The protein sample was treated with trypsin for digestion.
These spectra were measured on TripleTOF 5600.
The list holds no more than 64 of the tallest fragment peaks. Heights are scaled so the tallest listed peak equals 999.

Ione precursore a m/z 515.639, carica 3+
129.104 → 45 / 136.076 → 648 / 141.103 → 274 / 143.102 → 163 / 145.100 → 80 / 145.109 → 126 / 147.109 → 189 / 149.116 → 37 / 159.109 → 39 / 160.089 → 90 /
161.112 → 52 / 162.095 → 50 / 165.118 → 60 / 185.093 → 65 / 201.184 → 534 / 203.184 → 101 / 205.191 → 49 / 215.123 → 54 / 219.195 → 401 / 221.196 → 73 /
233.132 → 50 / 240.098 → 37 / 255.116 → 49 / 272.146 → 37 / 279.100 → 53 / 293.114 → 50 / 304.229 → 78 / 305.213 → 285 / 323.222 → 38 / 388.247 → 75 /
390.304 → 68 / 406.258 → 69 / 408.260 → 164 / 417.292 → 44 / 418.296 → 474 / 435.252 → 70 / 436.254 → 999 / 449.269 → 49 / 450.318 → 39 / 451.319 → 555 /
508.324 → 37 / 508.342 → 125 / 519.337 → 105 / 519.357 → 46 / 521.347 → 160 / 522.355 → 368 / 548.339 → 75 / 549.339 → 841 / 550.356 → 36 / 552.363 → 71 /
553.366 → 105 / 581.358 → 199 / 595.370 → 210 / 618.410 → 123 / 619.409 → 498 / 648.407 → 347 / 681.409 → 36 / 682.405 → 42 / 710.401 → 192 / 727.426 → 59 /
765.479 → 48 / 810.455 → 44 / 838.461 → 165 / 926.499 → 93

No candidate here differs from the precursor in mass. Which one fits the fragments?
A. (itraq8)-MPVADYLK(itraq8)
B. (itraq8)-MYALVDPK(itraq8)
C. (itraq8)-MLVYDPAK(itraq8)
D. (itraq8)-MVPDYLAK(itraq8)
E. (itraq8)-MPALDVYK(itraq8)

Option C.

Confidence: 99%
Peak annotations:
136.08  imm. Y
279.10  int YD
305.21  tag ion
408.26  a1+
436.25  b1+
451.32  y1+
521.35  a2+
522.36  y2+
549.34  b2+
619.41  y3+
648.41  b3+
926.50  b5+